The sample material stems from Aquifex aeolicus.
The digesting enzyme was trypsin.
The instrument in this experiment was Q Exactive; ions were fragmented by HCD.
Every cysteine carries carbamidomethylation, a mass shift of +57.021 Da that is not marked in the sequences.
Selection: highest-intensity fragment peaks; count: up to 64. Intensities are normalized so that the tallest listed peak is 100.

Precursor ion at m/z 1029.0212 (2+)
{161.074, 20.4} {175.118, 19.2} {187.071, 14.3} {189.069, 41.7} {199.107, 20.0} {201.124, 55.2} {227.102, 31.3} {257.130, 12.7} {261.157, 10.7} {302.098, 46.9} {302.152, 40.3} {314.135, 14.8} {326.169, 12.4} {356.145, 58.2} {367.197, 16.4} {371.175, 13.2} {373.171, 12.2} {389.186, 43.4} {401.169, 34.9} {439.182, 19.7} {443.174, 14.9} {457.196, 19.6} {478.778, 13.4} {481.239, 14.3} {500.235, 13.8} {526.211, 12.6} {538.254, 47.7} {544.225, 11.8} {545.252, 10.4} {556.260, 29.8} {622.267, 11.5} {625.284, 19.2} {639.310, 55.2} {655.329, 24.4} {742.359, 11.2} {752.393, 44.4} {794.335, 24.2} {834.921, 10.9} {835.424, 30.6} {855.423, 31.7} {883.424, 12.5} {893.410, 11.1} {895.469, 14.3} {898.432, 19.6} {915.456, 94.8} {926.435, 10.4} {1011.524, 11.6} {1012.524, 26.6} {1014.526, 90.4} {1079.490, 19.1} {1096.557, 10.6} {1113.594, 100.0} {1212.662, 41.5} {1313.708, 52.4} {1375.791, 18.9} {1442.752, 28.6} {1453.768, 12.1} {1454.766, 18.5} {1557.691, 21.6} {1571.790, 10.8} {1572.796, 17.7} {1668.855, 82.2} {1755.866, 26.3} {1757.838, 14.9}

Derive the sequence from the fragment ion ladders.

At charge 2+, a precursor m/z of 1029.0212 gives a neutral mass of 2056.028 Da.

We read the y series from the C-terminus, starting from water plus a proton (19.018):
y(n) 367.197: +348.179 = an unread stretch
y(n) 481.239: +114.042 = N
y(n) 639.310: +158.071 = a gap that could be A + S, or G + T
y(n) 752.393: +113.083 = L/I
y(n) 915.456: +163.063 = Y
y(n) 1014.526: +99.070 = V
y(n) 1113.594: +99.068 = V
y(n) 1212.662: +99.068 = V
y(n) 1313.708: +101.046 = T
y(n) 1442.752: +129.044 = E
y(n) 1571.790: +129.038 = E
y(n) 1668.855: +97.065 = P
From the end of the y ladder to the whole peptide (MH+): 388.18 = an unread stretch

b ions: N-terminus first, starting mass one proton (1.007):
b2 189.069: +188.062 = a gap that could be G + M, or S + T
b3 302.152: +113.083 = L/I
b4 389.186: +87.034 = S

Partial sequence: [gap 188.062]LSPEETVVVYL[gap 158.071]N[gap 348.179]. L is written for L/I.

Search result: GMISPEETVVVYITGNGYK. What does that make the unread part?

GM accounts for the 188.062 gap (calc. 188.062).
TG accounts for the 158.071 gap (calc. 158.069).
GYK accounts for the 348.179 gap (calc. 348.180).
The whole peptide comes to 2056.019 Da, against 2056.028 measured.

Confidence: 99%
What each peak is: 367.197 [y(3)] | 481.239 [y(4)] | 639.310 [y(6)] | 752.393 [y(7)] | 915.456 [y(8)] | 1014.526 [y(9)] | 1113.594 [y(10)] | 1212.662 [y(11)] | 1313.708 [y(12)] | 1442.752 [y(13)] | 1571.790 [y(14)] | 1668.855 [y(15)] | 834.921 [y(15)++] | 1755.866 [y(16)] | 189.069 [b(2)] | 302.152 [b(3)] | 389.186 [b(4)] | 898.432 [y(8)-NH3] | 1096.557 [y(10)-NH3] | 371.175 [b(4)-H2O] | 926.435 [b(9)-H2O] | 161.074 [a(2)] | 199.107 [internal PE-CO] | 201.124 [internal IS] | 227.102 [internal PE] | 314.135 [internal SPE] | 356.145 [internal PEE] | 443.174 [internal SPEE] | 457.196 [internal PEET] | 556.260 [internal PEETV] | 655.329 [internal PEETVV] | 1572.796 [y(14) M+1]